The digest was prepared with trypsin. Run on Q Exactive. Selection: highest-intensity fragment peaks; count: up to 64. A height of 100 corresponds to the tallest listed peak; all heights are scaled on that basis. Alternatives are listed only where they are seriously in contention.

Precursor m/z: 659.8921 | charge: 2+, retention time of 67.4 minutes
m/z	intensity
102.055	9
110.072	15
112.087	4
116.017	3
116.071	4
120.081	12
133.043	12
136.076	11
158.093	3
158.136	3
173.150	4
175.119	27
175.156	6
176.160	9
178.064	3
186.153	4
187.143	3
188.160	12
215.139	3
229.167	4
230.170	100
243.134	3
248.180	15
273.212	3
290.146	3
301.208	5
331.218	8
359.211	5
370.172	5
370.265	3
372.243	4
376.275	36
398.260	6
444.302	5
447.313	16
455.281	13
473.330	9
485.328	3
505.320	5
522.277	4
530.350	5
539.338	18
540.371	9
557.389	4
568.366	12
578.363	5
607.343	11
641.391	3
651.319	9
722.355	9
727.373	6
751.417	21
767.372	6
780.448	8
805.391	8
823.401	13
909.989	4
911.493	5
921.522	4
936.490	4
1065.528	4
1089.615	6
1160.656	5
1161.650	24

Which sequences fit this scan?
[TMT6plex]-PAGLPDK[TMT6plex]Y (confidence 85%)

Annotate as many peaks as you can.
* 539.34 = y2
* 751.42 = y4
* 921.52 = y6
* 398.26 = b2
* 455.28 = b3
* 568.37 = b4
* 780.45 = b6
* 370.27 = a2
* 540.37 = a4
* 136.08 = Y immonium
* 230.17 = cleaved tag

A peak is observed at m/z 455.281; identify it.
Ion b3 is the peak at m/z 455.281: the first 3 residues (PAG), charge 1+.